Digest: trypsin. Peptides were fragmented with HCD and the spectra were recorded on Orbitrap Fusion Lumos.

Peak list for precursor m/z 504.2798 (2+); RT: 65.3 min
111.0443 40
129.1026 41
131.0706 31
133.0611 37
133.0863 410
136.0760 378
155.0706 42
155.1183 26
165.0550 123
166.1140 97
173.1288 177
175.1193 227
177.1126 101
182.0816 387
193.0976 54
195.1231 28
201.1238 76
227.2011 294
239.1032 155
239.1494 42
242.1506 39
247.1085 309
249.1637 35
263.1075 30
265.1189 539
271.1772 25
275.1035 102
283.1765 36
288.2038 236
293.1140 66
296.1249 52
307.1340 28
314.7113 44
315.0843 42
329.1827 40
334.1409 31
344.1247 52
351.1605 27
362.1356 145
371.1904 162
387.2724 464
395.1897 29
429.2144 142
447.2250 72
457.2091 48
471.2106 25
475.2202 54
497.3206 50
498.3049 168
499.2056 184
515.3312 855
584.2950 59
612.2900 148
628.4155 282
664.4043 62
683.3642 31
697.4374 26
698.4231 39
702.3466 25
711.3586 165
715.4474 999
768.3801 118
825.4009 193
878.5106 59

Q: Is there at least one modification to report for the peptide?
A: No, nothing to report.

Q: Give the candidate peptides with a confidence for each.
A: EYSLQVLR 99%

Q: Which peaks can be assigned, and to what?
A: 715.4474 y6, 515.3312 y4, 265.1189 a2, 387.2724 y3, 136.0760 imm Y, 628.4155 y5, 288.2038 y2, 175.1193 y1, 173.1288 int. SL-CO, 498.3049 y4-NH3, 362.1356 b3-H2O, 275.1035 b2-H2O, 201.1238 int. SL, 293.1140 b2, 878.5106 y7, 475.2202 b4-H2O, 497.3206 y4-H2O, 314.7113 y5²⁺, 329.1827 int. SLQ, 242.1506 int. LQ, 698.4231 y6-NH3, 697.4374 y6-H2O, 702.3466 b6-H2O, 271.1772 y2-NH3